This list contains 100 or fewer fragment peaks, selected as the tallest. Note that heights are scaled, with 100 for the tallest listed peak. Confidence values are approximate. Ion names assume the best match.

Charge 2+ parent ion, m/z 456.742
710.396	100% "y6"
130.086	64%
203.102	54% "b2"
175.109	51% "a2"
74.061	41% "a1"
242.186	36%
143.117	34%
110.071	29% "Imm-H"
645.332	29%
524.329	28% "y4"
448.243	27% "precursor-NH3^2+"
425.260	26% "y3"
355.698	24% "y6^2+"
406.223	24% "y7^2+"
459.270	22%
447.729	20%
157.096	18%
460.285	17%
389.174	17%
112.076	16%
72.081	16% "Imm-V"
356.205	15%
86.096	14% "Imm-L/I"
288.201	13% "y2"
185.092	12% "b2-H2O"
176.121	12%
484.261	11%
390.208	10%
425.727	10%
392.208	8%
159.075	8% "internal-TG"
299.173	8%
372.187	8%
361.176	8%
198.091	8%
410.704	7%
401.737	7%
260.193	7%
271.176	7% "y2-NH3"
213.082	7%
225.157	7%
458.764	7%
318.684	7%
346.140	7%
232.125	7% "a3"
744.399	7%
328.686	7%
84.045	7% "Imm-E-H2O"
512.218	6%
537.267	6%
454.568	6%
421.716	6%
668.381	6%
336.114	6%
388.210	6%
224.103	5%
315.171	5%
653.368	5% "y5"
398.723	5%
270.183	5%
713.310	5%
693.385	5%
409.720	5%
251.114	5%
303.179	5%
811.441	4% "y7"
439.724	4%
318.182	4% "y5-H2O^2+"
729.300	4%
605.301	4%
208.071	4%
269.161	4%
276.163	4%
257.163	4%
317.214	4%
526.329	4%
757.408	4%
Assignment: TTGEVHLR 90%
Chemical formula: C38H65N13O13 | Backbone bonds with an ion: 6 of 7 | Source protein: Large ribosomal subunit protein bL32 (rpmF, A0A7L9G9B7) | Protein's organism: Pseudomonas taiwanensis | Stretches of unproven order: L7-R8

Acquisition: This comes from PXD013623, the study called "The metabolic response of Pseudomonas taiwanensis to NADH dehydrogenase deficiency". The biological material was derived from Pseudomonas taiwanensis. Conditions of this sample: strain: VLB120; material: cells. Proteins were proteolysed with trypsin. Data were collected on 6550 iFunnel Q-TOF LC/MS.